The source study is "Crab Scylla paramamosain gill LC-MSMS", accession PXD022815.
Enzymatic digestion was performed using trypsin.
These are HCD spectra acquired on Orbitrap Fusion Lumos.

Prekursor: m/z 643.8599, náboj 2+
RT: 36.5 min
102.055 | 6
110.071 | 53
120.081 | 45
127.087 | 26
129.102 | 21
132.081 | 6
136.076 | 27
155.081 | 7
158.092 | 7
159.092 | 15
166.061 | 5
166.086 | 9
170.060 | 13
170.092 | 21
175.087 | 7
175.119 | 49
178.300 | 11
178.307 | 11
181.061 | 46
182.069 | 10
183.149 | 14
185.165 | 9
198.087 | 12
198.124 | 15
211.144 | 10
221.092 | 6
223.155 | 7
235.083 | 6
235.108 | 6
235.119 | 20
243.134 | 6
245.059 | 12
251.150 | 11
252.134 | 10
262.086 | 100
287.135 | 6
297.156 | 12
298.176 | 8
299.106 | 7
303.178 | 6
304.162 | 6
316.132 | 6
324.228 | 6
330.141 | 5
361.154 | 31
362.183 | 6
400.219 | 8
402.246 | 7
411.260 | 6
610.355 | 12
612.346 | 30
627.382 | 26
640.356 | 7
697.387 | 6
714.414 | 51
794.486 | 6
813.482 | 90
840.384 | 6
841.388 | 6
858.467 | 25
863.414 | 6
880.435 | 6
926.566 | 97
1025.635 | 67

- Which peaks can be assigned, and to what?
  175.12 y1; 304.16 y2; 627.38 y5; 714.41 y6; 813.48 y7; 926.57 y8; 1025.64 y9; 262.09 b2; 361.15 b3; 158.09 y1-17; 287.14 y2-17; 400.22 y3-17; 610.36 y5-17; 697.39 y6-17; 198.09 b2-64; 245.06 b2-17; 297.16 b3-64; 183.15 PI-28 internal; 211.14 PI internal; 243.13 LE internal; 298.18 SPI internal; 324.23 PIL internal; 411.26 SPIL internal; 102.06 imm(E)

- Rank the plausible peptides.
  {"NM(+15.99)VIVSPILER": "secure, 99%"}

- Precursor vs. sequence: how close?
  The theoretical m/z is 643.8605, which gives an error of -0.9 ppm.

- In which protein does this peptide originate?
  Beta-ureidopropionase (O3P69_006202, A0AAW0U8Z0), residues 158 to 168.

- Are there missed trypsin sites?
  None.

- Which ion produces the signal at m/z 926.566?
  The ion y8 gives the peak at m/z 926.566; it corresponds to the last 8 residues (IVSPILER), charge 1+.